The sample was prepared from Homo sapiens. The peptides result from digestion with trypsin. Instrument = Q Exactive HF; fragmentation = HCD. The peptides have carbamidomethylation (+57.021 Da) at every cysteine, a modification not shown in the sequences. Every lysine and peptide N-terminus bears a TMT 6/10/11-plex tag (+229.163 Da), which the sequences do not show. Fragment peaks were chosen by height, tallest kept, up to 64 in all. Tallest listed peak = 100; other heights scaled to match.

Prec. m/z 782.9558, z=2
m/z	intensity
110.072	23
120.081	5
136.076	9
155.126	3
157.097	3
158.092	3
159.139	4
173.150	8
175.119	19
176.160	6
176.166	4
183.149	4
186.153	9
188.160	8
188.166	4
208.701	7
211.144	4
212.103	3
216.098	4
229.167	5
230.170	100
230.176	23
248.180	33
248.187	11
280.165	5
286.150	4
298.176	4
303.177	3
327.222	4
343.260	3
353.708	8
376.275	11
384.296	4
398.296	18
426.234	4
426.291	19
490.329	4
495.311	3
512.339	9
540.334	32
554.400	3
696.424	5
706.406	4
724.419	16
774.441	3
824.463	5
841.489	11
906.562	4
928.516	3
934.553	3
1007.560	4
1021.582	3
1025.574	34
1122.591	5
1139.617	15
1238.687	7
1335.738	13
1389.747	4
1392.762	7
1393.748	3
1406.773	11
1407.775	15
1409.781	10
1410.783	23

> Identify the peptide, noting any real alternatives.
PVNPSPLSQLQR
ID confidence: 0.99

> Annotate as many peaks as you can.
175.12 is y1 +R, 303.18 is y2 +Q, 841.49 is y7, 928.52 is y8 +S, 1025.57 is y9 +P, 1139.62 is y10 +N, 1238.69 is y11 +V, 327.22 is b1 +P, 426.29 is b2 +V, 540.33 is b3 +N, 724.42 is b5 +PS, 934.55 is b7 +PL, 1021.58 is b8 +S, 158.09 is y1-17, 286.15 is y2-17, 824.46 is y7-17, 1007.56 is y9-18, 1122.59 is y10-17, 706.41 is b5-18, 398.30 is a2, 512.34 is a3, 696.42 is a5, 906.56 is a7, 774.44 is precursor-17^2, 280.17 is internal SPL-18, 298.18 is internal SPL, 426.23 is internal PLSQ, 230.17 is intact tag

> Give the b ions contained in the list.
b1, b2, b3, b5, b7 and b8.

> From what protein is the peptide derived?
Acyl-coenzyme A thioesterase 8 (ACOT8, O14734), residues 189 to 200.